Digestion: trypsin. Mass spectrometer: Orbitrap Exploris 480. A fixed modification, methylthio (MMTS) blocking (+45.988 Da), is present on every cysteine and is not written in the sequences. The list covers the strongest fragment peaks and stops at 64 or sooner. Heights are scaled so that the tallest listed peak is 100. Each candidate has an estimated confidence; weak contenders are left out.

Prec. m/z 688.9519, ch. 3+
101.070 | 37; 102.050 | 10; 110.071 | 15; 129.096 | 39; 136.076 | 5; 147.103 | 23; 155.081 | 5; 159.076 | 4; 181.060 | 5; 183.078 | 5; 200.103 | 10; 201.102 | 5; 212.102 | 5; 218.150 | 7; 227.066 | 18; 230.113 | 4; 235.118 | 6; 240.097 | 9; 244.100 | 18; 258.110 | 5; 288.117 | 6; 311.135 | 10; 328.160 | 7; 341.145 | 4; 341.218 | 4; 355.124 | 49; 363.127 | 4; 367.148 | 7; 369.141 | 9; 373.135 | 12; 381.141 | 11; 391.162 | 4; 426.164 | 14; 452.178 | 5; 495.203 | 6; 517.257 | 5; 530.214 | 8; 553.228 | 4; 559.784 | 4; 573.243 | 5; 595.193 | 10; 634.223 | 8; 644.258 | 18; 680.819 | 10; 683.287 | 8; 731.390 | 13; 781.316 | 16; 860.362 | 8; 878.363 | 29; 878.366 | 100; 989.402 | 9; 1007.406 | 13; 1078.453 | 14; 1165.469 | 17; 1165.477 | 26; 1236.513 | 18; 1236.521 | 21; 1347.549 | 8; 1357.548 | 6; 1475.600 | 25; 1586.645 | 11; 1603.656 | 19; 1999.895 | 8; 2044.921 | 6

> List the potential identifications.
EDQAQQEASAEPHNYCAK
How sure: almost certain
Competing matches: n/a

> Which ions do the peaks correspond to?
y2	218.15
y3	367.15
y4	530.21
y5	644.26
y6	781.32
y6++	391.16
y7	878.37
y8	1007.41
y9	1078.45
y10	1165.48
y11	1236.51
y12++	683.29
b3	373.14
y8-H2O	989.40
y8-H2O++	495.20
y12-H2O	1347.55
y13-H2O	1475.60
y14-H2O	1603.66
b2-H2O	227.07
b3-H2O	355.12
b4-H2O	426.16
internal AS	159.08
internal QA	200.10
internal ASA-H2O	212.10
internal ASA	230.11
internal PH	235.12
internal QE-H2O	240.10
internal QE	258.11
internal QAQ	328.16
imm. Q	101.07
imm. H	110.07
imm. Y	136.08

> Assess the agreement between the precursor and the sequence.
The m/z calculates to 688.9510, so the error is +1.2 ppm.